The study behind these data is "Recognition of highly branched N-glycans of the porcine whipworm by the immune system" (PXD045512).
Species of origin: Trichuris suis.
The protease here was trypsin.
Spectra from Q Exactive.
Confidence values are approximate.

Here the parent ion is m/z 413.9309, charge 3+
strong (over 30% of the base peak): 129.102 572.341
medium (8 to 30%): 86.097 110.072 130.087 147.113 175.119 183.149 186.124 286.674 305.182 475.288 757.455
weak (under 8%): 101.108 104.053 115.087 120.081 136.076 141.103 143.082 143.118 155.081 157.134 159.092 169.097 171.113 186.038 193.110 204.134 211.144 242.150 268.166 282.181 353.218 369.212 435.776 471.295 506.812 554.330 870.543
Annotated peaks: 147.113 = y1, 204.134 = y2, 305.182 = y3, 475.288 = y5, 572.341 = y6, 286.674 = y6²⁺, 757.455 = y8, 870.543 = y9, 435.776 = y9²⁺, 471.295 = y10²⁺, 506.812 = y11²⁺, 129.102 = y1-H2O, 130.087 = y1-NH3, 186.124 = y2-H2O, 554.330 = y6-H2O, 211.144 = b2-NH3, 282.181 = b3-NH3, 141.103 = b3-H2O²⁺, 353.218 = b4-NH3, 101.108 = a1, 115.087 = internal AA-CO, 143.082 = internal AA, 143.118 = internal VA-CO, 155.081 = internal PG, 171.113 = internal VA, 242.150 = internal VAA, 268.166 = internal PGI, 369.212 = internal PGIT, 86.097 = L/I immonium
Candidates:
1) KVAALGKPGITGK (almost certain, 99%)
Modified residues: none | Formula: C56H102N16O15 | Precursor error: -0.1 ppm | Bond coverage: 9 of 12 | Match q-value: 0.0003 | Source protein: Calponin-homology (CH) domain-containing protein (M513_04591, A0A085NV11) | Taxon: Trichuris suis | Neutral mass: 1238.771 Da